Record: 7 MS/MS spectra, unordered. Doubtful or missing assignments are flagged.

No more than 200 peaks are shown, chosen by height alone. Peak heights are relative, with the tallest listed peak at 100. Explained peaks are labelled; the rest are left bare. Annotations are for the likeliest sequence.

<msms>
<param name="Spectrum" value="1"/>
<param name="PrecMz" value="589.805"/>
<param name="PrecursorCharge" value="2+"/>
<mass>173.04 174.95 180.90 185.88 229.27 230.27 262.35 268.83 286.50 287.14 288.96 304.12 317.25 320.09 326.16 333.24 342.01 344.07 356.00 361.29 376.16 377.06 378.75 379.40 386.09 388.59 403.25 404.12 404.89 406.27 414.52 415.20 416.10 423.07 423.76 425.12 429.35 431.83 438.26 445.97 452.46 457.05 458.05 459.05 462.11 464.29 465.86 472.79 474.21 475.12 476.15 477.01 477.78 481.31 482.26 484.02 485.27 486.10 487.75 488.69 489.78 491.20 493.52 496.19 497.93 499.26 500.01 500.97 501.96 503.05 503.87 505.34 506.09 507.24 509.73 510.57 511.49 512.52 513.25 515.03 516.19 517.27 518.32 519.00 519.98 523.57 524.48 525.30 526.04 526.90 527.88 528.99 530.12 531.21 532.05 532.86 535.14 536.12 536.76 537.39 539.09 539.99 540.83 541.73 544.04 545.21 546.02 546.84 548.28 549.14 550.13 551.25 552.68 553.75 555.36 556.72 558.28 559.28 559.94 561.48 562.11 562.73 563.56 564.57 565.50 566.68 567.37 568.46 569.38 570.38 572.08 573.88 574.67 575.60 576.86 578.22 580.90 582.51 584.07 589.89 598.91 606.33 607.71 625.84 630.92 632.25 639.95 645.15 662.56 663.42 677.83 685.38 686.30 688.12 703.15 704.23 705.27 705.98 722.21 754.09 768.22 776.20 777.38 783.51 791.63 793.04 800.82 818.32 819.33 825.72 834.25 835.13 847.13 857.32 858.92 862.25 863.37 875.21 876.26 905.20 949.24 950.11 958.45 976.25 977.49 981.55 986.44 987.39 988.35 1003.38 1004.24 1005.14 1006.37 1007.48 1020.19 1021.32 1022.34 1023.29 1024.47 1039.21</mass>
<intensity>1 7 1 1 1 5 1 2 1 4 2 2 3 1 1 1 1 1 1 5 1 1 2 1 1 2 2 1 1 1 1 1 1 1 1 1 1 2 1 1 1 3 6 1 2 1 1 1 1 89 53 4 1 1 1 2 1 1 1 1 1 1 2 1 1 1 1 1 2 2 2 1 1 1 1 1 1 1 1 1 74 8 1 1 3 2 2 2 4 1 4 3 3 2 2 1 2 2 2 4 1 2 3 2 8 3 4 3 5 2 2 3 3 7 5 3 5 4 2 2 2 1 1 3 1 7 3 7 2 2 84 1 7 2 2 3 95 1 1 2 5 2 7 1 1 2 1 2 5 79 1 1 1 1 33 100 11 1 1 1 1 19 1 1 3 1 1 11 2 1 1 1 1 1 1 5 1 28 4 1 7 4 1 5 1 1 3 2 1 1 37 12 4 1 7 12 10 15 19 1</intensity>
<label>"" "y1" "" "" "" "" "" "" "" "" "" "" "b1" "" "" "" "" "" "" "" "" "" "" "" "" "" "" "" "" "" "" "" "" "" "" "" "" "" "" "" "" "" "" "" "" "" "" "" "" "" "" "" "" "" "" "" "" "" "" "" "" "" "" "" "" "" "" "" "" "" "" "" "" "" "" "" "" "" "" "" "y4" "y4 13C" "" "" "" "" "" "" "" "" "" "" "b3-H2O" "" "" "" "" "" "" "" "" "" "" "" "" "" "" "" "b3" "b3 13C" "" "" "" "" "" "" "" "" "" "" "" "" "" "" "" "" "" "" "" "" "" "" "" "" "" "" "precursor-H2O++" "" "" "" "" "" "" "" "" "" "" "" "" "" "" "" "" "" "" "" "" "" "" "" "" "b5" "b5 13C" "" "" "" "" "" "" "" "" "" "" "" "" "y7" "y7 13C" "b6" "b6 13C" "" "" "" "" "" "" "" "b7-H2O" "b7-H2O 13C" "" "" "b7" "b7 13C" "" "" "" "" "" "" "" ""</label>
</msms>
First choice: [+229.1629]-SAC[+57.0215]DLVER, 99%

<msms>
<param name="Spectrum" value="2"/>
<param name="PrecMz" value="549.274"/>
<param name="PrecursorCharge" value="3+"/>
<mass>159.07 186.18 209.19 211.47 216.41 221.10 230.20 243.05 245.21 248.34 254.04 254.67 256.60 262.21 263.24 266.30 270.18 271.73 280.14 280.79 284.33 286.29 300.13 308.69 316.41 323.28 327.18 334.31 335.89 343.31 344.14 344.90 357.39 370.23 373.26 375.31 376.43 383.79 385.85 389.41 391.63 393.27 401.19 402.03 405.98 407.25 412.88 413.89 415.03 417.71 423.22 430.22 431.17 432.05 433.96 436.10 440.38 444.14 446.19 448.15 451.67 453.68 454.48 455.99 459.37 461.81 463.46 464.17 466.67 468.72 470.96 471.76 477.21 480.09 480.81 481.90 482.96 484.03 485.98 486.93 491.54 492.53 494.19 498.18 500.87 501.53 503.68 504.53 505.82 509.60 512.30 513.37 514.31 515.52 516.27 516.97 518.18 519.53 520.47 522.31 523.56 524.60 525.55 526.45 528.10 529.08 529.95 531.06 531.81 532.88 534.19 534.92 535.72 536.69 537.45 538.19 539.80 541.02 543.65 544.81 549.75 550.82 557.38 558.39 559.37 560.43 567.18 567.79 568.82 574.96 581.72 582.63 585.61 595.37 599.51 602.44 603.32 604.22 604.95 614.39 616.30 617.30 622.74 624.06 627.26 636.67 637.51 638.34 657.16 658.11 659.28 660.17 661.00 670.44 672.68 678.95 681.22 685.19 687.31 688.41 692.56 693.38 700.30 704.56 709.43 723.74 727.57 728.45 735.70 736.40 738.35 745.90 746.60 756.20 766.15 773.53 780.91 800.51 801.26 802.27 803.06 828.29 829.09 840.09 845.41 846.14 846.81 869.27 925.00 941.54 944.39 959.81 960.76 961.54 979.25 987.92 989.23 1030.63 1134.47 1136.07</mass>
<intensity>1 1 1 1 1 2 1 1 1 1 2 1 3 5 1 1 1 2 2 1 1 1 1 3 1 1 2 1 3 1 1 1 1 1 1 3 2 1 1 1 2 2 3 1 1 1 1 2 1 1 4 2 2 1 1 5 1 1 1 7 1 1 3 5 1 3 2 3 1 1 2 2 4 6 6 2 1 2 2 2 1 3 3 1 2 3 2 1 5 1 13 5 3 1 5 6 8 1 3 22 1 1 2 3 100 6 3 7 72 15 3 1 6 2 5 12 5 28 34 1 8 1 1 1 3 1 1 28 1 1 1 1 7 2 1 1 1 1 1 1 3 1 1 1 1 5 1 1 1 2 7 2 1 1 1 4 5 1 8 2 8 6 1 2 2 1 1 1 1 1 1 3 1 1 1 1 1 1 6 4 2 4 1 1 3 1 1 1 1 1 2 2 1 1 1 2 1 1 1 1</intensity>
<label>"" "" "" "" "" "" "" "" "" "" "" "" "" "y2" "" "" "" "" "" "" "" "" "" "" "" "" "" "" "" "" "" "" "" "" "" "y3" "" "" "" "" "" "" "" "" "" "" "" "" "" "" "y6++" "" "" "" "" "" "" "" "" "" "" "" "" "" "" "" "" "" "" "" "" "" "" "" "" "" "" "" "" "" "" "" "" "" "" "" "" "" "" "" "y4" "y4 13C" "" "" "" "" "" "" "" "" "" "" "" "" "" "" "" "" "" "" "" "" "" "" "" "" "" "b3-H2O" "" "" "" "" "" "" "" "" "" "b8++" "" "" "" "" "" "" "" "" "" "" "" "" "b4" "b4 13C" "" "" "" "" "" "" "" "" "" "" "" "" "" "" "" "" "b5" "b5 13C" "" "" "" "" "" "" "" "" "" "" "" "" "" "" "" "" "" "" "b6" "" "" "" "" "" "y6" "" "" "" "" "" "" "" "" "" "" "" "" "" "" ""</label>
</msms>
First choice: [+229.1629]-SNQGANWM[+15.9949]HLSR, 99%

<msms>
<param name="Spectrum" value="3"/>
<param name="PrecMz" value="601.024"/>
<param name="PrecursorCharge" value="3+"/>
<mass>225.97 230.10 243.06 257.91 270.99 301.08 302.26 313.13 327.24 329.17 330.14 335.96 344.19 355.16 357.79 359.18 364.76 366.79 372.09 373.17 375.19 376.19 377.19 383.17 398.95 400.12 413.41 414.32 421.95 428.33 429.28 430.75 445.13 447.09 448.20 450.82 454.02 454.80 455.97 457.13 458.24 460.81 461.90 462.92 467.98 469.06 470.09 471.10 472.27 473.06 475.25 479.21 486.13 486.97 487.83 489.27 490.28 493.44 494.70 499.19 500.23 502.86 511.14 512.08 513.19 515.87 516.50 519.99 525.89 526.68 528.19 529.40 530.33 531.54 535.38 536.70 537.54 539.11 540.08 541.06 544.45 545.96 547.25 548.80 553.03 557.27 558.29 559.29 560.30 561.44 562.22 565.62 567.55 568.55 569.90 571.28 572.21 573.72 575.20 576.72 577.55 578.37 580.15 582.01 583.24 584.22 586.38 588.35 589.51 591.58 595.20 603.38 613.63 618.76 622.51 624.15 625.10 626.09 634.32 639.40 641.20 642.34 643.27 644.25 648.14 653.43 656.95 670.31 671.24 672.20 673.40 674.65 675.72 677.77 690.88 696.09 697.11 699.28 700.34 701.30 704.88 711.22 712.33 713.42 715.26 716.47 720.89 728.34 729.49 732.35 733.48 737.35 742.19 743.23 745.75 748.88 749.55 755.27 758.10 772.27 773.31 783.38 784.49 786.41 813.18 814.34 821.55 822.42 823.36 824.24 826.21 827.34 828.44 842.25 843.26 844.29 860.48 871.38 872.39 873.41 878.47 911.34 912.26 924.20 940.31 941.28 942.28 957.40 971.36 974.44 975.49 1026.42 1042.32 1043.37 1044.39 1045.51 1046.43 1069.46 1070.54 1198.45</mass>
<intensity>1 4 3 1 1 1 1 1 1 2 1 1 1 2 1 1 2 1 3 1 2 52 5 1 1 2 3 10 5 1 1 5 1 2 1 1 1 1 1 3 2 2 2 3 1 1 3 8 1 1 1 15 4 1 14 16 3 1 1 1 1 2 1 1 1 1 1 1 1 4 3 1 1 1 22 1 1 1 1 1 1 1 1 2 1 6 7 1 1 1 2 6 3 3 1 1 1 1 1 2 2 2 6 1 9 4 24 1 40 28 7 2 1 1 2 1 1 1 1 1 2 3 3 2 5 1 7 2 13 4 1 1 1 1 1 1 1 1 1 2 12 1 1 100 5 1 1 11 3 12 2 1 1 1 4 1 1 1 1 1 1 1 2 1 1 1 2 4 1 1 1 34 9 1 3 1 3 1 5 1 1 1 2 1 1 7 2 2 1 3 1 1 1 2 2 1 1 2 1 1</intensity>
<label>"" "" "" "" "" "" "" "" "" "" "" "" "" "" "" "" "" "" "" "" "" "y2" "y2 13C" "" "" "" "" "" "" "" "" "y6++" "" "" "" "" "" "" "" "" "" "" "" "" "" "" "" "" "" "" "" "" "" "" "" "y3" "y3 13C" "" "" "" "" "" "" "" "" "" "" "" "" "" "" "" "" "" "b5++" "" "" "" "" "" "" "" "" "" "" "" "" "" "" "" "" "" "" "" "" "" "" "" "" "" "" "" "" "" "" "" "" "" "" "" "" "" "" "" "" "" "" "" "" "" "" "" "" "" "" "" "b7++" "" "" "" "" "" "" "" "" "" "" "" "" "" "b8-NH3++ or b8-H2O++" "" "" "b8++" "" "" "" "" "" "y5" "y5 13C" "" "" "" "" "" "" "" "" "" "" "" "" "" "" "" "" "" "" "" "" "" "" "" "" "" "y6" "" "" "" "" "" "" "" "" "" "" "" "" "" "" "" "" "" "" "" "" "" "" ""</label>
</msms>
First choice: [+229.1629]-QK[+229.1629]LLQENLDK[+114.0429], 99%

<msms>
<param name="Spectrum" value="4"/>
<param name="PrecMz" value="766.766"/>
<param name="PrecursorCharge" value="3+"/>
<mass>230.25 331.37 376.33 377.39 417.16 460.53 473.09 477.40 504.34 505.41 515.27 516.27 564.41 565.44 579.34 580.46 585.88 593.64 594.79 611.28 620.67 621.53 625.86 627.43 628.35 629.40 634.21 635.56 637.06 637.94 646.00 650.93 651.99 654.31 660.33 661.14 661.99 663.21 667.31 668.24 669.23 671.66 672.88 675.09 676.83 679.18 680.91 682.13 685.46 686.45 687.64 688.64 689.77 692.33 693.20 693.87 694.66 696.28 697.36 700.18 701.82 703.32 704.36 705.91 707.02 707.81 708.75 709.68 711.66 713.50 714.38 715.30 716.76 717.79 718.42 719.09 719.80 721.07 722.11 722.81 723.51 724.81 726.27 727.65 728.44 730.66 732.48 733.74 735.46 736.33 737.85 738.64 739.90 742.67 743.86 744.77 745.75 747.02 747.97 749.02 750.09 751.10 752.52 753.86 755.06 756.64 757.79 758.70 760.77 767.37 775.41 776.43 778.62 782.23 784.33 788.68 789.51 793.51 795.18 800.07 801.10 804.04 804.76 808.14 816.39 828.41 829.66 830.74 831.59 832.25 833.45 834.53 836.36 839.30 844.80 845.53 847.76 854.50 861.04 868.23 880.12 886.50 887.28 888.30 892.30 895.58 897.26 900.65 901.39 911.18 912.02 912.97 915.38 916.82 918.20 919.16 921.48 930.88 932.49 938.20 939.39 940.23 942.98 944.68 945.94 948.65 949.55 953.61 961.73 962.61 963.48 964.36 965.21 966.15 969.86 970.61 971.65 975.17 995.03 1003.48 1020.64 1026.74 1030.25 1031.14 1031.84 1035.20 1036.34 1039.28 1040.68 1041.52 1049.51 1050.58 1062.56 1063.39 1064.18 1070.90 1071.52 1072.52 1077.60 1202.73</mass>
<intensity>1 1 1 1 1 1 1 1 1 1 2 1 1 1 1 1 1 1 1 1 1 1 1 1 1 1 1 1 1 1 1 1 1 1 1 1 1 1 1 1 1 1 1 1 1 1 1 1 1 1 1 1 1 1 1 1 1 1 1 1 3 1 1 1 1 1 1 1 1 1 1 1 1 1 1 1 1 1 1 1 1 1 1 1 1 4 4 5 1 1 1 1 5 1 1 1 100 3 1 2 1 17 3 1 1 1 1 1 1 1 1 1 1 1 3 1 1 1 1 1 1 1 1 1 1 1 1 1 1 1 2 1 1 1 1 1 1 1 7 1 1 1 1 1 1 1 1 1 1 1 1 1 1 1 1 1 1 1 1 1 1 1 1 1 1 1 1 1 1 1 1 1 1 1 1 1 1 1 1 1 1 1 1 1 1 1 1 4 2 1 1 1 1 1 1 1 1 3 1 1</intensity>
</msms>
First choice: not identified

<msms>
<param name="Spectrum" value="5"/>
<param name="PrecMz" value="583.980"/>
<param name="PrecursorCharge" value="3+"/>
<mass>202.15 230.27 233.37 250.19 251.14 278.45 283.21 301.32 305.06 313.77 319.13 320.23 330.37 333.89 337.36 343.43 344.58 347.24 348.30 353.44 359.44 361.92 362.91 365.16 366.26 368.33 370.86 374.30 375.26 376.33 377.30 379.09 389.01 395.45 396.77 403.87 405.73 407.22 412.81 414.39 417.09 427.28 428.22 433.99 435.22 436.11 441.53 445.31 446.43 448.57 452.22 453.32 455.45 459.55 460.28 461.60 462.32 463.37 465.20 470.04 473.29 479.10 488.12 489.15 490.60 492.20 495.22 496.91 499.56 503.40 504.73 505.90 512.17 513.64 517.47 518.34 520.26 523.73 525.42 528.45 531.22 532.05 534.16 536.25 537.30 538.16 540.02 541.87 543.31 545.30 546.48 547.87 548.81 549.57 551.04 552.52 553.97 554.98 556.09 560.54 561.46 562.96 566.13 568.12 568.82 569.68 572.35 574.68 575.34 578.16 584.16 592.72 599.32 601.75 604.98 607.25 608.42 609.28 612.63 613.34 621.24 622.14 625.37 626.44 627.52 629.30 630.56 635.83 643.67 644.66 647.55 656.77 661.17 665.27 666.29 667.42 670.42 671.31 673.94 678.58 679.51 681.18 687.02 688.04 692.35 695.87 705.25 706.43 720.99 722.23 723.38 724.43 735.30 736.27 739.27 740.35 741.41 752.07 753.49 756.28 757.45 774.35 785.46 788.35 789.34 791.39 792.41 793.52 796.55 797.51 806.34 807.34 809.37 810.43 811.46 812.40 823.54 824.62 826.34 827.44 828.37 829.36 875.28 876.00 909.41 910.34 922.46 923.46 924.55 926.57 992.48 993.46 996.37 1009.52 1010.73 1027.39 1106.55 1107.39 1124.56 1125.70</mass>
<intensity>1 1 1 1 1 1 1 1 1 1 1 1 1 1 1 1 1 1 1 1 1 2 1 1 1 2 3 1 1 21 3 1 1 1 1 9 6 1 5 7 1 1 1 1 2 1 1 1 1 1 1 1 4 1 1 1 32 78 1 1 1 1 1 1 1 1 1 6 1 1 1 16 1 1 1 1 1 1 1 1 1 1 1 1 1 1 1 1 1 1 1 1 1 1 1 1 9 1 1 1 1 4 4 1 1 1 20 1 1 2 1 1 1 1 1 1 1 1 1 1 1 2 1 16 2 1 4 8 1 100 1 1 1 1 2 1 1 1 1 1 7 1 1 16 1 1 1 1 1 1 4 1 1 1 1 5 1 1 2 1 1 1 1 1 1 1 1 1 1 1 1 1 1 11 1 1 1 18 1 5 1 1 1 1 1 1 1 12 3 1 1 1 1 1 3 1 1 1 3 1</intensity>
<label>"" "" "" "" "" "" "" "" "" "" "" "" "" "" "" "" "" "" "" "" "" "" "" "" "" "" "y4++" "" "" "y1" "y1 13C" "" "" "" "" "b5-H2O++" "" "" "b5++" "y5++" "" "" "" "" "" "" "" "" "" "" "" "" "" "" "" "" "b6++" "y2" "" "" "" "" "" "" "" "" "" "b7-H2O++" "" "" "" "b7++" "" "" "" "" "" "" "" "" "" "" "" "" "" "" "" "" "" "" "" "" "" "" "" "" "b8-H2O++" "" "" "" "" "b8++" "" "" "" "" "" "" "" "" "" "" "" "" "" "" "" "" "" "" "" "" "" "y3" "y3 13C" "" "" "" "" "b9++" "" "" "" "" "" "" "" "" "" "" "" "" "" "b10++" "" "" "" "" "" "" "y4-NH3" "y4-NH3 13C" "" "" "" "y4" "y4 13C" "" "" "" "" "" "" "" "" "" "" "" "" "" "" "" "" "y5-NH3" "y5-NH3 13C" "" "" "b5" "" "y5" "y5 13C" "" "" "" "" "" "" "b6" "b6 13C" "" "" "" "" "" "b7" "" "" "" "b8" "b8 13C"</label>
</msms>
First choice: [+229.1629]-LC[+57.0215]YSAVSNYSK[+229.1629], 99%

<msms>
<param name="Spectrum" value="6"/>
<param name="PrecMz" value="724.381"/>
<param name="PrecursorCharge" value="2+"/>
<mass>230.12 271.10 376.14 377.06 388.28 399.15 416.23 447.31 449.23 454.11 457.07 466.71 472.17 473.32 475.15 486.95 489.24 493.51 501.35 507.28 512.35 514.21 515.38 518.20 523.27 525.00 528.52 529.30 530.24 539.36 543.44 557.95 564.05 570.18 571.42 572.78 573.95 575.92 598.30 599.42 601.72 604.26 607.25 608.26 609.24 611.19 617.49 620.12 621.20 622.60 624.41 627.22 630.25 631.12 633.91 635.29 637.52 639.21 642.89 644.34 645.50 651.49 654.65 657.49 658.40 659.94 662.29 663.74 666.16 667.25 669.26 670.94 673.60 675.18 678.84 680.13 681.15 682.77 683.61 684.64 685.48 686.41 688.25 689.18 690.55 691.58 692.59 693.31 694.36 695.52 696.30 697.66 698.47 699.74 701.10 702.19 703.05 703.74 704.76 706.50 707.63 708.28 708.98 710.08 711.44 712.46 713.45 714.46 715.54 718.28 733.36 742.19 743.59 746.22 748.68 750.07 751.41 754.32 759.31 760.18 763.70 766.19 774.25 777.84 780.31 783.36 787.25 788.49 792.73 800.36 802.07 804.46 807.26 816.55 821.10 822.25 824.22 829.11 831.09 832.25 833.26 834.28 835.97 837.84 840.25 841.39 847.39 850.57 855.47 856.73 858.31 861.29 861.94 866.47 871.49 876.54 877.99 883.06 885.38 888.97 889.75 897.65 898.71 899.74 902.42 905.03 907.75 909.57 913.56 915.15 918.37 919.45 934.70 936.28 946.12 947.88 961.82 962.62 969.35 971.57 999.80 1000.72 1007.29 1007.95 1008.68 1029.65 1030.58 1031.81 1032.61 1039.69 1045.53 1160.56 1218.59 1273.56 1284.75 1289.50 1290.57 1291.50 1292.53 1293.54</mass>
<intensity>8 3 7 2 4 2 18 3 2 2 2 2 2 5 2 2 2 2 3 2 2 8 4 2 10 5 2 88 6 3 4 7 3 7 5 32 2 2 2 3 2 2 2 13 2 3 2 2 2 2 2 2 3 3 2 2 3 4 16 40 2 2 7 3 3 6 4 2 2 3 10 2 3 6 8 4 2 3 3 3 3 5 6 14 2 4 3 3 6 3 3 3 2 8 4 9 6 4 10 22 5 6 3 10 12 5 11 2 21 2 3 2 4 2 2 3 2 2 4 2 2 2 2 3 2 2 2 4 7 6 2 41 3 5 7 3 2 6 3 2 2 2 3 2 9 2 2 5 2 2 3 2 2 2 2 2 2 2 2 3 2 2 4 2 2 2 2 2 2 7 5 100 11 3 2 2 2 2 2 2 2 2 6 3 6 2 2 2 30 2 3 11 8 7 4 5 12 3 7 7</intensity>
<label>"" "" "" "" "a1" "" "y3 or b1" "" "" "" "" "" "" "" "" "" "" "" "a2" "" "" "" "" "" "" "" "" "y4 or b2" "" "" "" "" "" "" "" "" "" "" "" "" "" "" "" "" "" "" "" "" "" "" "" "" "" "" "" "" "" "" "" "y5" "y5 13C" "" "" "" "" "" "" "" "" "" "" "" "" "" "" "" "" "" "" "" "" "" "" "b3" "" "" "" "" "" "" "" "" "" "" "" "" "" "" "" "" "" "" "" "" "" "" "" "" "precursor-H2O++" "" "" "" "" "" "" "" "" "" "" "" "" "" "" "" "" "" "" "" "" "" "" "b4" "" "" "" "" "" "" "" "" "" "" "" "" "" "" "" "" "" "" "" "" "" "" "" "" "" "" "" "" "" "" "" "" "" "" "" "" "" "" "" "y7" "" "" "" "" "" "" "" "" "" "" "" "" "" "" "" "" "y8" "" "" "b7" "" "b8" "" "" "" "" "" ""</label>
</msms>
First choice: [+229.1629]-WIC[+57.0215]DDIQLR, 99%

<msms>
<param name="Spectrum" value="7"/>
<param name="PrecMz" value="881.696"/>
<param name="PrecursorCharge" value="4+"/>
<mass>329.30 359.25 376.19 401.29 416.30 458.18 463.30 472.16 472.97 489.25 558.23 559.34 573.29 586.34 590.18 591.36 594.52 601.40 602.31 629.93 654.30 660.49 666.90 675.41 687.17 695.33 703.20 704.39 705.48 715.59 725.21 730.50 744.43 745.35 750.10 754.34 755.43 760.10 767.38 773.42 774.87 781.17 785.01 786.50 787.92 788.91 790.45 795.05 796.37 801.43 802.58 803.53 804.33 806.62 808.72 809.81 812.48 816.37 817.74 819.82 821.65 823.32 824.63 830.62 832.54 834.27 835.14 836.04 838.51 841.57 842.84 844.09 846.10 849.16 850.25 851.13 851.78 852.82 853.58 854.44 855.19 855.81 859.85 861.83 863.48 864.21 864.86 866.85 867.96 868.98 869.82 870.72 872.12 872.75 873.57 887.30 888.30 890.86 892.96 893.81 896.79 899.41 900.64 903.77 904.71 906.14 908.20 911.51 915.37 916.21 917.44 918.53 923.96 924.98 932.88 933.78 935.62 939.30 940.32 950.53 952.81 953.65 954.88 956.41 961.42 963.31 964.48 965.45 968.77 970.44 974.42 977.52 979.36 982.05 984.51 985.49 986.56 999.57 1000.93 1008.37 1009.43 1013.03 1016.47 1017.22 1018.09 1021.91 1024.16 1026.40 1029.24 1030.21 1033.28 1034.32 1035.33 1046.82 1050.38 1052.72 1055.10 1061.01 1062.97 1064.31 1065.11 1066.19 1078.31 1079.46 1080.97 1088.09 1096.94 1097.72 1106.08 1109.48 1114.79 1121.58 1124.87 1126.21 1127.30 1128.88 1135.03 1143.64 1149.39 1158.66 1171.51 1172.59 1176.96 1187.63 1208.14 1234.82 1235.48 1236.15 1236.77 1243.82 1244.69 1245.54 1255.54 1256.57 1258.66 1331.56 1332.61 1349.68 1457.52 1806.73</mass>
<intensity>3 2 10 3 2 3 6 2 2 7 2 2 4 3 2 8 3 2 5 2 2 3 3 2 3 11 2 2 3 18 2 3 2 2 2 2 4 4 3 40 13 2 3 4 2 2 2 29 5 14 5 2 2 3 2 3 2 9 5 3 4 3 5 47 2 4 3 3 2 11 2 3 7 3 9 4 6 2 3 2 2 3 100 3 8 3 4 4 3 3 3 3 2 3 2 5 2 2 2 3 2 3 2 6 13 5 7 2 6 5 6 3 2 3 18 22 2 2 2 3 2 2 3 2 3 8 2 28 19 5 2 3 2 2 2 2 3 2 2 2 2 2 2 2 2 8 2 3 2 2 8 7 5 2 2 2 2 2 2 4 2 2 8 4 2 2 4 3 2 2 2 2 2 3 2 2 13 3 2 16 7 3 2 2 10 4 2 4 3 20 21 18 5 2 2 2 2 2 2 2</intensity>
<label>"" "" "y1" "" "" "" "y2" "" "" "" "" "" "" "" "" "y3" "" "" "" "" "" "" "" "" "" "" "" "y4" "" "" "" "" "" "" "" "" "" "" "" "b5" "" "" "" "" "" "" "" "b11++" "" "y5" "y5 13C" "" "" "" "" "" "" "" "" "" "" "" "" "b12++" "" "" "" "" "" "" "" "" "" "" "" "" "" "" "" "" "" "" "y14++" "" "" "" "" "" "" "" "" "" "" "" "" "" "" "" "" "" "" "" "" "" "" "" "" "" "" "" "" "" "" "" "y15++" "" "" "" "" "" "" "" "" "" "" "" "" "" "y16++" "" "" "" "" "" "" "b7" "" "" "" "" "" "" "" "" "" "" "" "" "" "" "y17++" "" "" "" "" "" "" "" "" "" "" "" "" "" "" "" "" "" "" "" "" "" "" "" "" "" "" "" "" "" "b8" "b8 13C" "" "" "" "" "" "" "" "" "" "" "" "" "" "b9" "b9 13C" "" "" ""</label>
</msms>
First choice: [+229.1629]-EITSLPDWC[+57.0215]QEAFPSSETTSLNPIQSK[+229.1629], 99%

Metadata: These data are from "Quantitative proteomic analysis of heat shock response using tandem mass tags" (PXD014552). The sample was sourced from Saccharomyces cerevisiae. Yeast proteome changes during the heat shock response were quantified with TMT 2-plex labelling to assess the precision of peptide-level quantitation using multinotch MS3. Each labelled mix combines two conditions, was fractionated by basic-pH reversed-phase chromatography, and was analysed as a series of fractions; three such experiments were run. The fragment scans are low resolution (about ±0.5 m/z).